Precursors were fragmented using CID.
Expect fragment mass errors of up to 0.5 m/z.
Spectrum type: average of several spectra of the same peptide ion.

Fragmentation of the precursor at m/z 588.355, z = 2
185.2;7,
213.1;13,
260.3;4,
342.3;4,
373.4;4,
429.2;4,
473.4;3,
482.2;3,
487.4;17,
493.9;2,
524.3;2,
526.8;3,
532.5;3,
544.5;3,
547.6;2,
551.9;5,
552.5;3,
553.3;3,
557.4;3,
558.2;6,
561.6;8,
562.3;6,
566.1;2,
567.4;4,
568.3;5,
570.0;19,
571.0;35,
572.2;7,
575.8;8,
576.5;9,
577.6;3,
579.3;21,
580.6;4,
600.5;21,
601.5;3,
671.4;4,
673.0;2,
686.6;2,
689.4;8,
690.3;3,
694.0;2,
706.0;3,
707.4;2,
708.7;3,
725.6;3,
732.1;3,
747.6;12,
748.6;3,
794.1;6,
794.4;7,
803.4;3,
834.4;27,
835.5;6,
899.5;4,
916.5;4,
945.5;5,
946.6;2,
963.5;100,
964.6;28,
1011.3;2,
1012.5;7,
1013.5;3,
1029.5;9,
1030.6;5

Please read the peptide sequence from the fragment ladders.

In neutral form, the 2+ precursor at m/z 588.355 has a mass of 1174.695 Da.

The y series goes from the C-terminus, and its starting value is water plus a proton (19.018):
y2 260.3: +241.3 = possibly K/Q + L/I (order not shown)
y3 373.4: +113.1 = L/I
y4 487.4: +114.0 = N
y5 600.5: +113.1 = L/I
y6 747.6: +147.1 = F
y7 834.4: +86.8 = S
y8 963.5: +129.1 = E
Taking the last y ion from MH+ leaves 212.2 = possibly D + P, or L/I + V (order not shown)

From a start of one proton (1.007), the b ions read from the N-terminal end:
b2 213.1: +212.1 = possibly D + P, or L/I + V (order not shown)
b3 342.3: +129.2 = E
b4 429.2: +86.9 = S
b5 576.5: +147.3 = F
b6 689.4: +112.9 = L/I
b7 803.4: +114.0 = N
b8 916.5: +113.1 = L/I
b9 1029.5: +113.0 = L/I
Interval from the last b ion to the full peptide (MH+ less H2O): 128.2 = K/Q

These singly charged ions give only part of the sequence: <212.1>ESFLNLL(K/Q). I and L are not distinguished.

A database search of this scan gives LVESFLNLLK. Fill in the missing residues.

LV weighs 212.152, for the gap of 212.1.
The whole peptide comes to 1174.696 Da, against 1174.695 measured.

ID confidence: almost certain, 99%
Fragment assignments:
260.3	y2
373.4	y3
487.4	y4
600.5	y5
747.6	y6
834.4	y7
963.5	y8
213.1	b2
342.3	b3
429.2	b4
576.5	b5
689.4	b6
803.4	b7
916.5	b8
1029.5	b9
945.5	y8-H2O
671.4	b6-H2O
899.5	b8-NH3
1012.5	b9-NH3
185.2	a2
579.3	parent-H2O^2+
577.6	b5 M+1
601.5	y5 M+1
690.3	b6 M+1
748.6	y6 M+1
835.5	y7 M+1
964.6	y8 M+1
1013.5	b9-NH3 M+1
1030.6	b9 M+1